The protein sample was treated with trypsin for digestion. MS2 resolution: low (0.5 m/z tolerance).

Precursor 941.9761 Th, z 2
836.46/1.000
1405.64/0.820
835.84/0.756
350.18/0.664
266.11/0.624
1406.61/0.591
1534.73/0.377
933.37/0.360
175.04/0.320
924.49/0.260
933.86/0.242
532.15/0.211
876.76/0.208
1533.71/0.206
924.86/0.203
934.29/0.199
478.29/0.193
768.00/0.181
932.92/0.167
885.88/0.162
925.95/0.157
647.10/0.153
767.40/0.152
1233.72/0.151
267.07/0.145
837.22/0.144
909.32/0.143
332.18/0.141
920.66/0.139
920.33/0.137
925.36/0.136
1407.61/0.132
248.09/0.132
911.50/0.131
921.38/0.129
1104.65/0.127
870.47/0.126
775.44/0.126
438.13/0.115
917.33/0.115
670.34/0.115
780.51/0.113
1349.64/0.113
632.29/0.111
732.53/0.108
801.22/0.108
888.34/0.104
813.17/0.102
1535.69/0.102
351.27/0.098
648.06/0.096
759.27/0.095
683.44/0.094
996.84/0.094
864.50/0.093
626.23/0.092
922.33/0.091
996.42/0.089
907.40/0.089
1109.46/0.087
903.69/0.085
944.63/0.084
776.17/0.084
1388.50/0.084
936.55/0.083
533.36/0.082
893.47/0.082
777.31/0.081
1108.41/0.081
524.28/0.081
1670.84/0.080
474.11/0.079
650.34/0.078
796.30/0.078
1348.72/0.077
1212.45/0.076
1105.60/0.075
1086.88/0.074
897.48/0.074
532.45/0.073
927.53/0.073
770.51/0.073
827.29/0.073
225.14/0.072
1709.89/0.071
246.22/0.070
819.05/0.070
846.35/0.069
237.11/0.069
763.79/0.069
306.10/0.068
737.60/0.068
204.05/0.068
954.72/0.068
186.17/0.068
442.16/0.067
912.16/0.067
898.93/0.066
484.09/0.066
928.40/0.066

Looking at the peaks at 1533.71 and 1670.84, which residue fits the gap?
Gap: 137.13 | Match: histidine (H) | Residue mass: 137.06

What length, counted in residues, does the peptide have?
16 residues long.

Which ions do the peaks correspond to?
mz,ion
175.04,y1
332.18,b3-H2O
350.18,b3
351.27,b3 iso1
478.29,b4
532.15,y4
632.29,b6-H2O
647.10,y5
650.34,b6
767.40,y13(2+)
775.44,y6
835.84,y14(2+)
870.47,y7-H2O
888.34,y7
933.37,precursor-H2O(2+)
1104.65,y9
1105.60,y9 iso1
1108.41,b10
1348.72,y11
1405.64,y12
1406.61,y12 iso1
1533.71,y13
1670.84,y14

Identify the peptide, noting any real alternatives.
IVHKGDECILKDNNER, confident

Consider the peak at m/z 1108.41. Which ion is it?
It is b10 at m/z 1108.41: the first 10 residues (IVHKGDECIL), charge 1+.

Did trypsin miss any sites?
The number of missed sites is 2: after K4 and K11.

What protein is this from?
Desmoplakin (DSP, P15924), residues 475 to 490.

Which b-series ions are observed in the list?
b3, b4, b6 and b10.